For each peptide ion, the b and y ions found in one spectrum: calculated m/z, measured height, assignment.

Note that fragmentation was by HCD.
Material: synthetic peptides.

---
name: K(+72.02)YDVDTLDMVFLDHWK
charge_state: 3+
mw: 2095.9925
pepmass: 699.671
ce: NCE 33
peak_mz: [147.11,333.19,364.19,423.22,454.22,470.25,472.75,479.21,578.28,585.28,693.31,698.36,700.33,794.36,845.43,867.41,907.44,944.50,1022.47,1075.54,1153.51,1190.57,1303.65,1404.70,1519.72]
relInt: [17,30,21,9,3,48,4,48,21,36,27,40,12,29,100,4,5,27,41,23,5,38,8,4,6]
ann: ["y(1)","y(2)","b(2)","y(6)²⁺","b(7)²⁺","y(3)","y(7)²⁺","b(3)","b(4)","y(4)","b(5)","y(5)","b(11)²⁺","b(6)","y(6)","y(14)²⁺","b(7)","y(7)","b(8)","y(8)","b(9)","y(9)","y(10)","y(11)","y(12)"]

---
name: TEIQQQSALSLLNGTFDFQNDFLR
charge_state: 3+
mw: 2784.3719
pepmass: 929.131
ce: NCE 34
peak_mz: [175.12,231.10,288.20,344.18,435.27,472.24,550.30,600.30,601.29,664.34,728.36,792.40,815.39,886.43,939.47,999.51,1054.50,1086.54,1201.56,1302.61,1359.63,1473.68,1586.76,1786.88]
relInt: [39,75,16,18,53,14,18,18,3,46,17,47,15,29,100,14,99,9,90,29,59,76,17,3]
ann: ["y(1)","b(2)","y(2)","b(3)","y(3)","b(4)","y(4)","b(5)","y(9)²⁺","y(5)","b(6)","y(6)","b(7)","b(8)","y(7)","b(9)","y(8)","b(10)","y(9)","y(10)","y(11)","y(12)","y(13)","y(15)"]

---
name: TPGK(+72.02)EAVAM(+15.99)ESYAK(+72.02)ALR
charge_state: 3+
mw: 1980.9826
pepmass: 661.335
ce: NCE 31
peak_mz: [175.12,199.11,256.13,288.20,315.70,359.24,378.20,397.23,413.72,456.25,487.24,551.76,559.36,585.29,630.39,656.32,755.39,793.46,812.38,826.43,880.49,973.47,1009.53,1102.51,1156.57,1189.54,1227.60,1423.64]
relInt: [54,8,2,28,7,30,11,6,23,15,24,6,34,15,100,31,37,77,4,53,50,7,36,1,6,8,4,1]
ann: ["y(1)","b(2)","b(3)","y(2)","y(5)²⁺","y(3)","b(7)²⁺","y(6)²⁺","b(8)²⁺","b(4)","b(9)²⁺","b(10)²⁺","y(4)","b(5)","y(5)","b(6)","b(7)","y(6)","b(14)²⁺","b(8)","y(7)","b(9)","y(8)","b(10)","y(9)","b(11)","y(10)","b(13)"]

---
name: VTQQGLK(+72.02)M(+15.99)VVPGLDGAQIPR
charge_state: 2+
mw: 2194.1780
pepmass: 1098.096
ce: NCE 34
peak_mz: [175.12,201.12,272.17,329.18,385.26,457.24,513.31,514.26,627.35,641.37,756.40,827.46,926.51,974.50,1023.56,1073.57,1122.63,1221.69,1368.73,1568.85,1738.95]
relInt: [12,3,12,2,4,2,2,3,3,25,4,3,4,3,100,3,24,11,6,5,2]
ann: ["y(1)","b(2)","y(2)","b(3)","y(3)","b(4)","y(4)","b(5)","b(6)","y(6)","y(7)","b(7)","y(9)","b(8)","y(10)","b(9)","y(11)","y(12)","y(13)","y(14)","y(16)"]

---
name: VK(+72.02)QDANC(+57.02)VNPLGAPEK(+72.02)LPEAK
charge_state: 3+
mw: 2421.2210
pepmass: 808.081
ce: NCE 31
peak_mz: [147.11,218.15,272.14,300.19,307.66,347.19,364.68,428.25,444.25,492.27,527.79,543.28,557.33,599.78,612.85,614.31,656.32,661.37,718.39,728.36,757.45,768.88,847.94,886.49,983.54,987.46,990.00,1054.58,1103.05,1111.60,1138.56,1162.08,1198.55,1224.68,1321.74,1435.78]
relInt: [26,22,4,33,5,2,17,20,100,60,2,16,15,1,1,17,1,18,9,21,8,7,2,6,82,2,4,15,6,54,1,1,2,7,39,13]
ann: ["y(1)","y(2)","b(4)²⁺","b(2)","b(5)²⁺","y(3)","b(6)²⁺","b(3)","y(4)","y(8)²⁺","y(9)²⁺","b(4)","y(5)","b(10)²⁺","y(11)²⁺","b(5)","b(11)²⁺","y(12)²⁺","y(13)²⁺","b(6)","y(6)","b(14)²⁺","y(15)²⁺","y(7)","y(8)","b(8)","b(17)²⁺","y(9)","b(19)²⁺","y(10)","b(20)²⁺","y(20)²⁺","b(10)","y(11)","y(12)","y(13)"]

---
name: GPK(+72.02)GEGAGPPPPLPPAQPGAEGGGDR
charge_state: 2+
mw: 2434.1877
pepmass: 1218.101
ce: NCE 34
peak_mz: [175.12,355.20,412.22,461.21,604.79,758.38,806.91,815.36,823.39,855.43,920.45,1111.51,1208.57,1227.64,1418.70,1515.76,1612.81,1709.86,1766.88,1894.94]
relInt: [9,16,7,10,5,25,11,40,6,14,9,14,100,11,12,21,22,7,9,4]
ann: ["y(1)","b(3)","b(4)","y(5)","y(13)²⁺","y(16)²⁺","y(17)²⁺","y(9)","b(9)","y(18)²⁺","b(10)","y(12)","y(13)","b(13)","y(15)","y(16)","y(17)","y(18)","y(19)","y(21)"]

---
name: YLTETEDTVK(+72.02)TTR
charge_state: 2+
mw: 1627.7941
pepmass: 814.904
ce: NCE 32
peak_mz: [175.12,276.17,277.15,377.21,378.20,446.74,507.24,561.79,577.33,676.40,777.45,852.36,892.47,1021.52,1122.56,1251.61,1252.59,1352.65,1353.64,1465.74]
relInt: [38,16,90,28,37,2,4,3,37,22,43,3,60,81,100,43,13,73,79,4]
ann: ["y(1)","y(2)","b(2)","y(3)","b(3)","y(7)²⁺","b(4)","y(9)²⁺","y(4)","y(5)","y(6)","b(7)","y(7)","y(8)","y(9)","y(10)","b(10)","y(11)","b(11)","y(12)"]

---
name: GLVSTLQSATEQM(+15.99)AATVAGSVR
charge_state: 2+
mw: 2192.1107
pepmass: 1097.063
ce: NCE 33
peak_mz: [171.11,175.12,270.18,274.19,357.21,361.22,418.24,458.26,489.28,571.34,588.35,689.39,699.40,760.43,786.44,831.47,857.47,978.50,1106.56,1235.60,1336.65,1362.66,1407.69,1494.72,1605.78,1622.78,1735.86,1836.91]
relInt: [25,34,38,10,14,7,64,14,100,9,41,66,4,47,3,65,3,32,46,38,70,4,52,89,20,46,17,4]
ann: ["b(2)","y(1)","b(3)","y(2)","b(4)","y(3)","y(4)","b(5)","y(5)","b(6)","y(6)","y(7)","b(7)","y(8)","b(8)","y(9)","b(9)","y(10)","y(11)","y(12)","y(13)","b(13)","y(14)","y(15)","b(16)","y(16)","y(17)","y(18)"]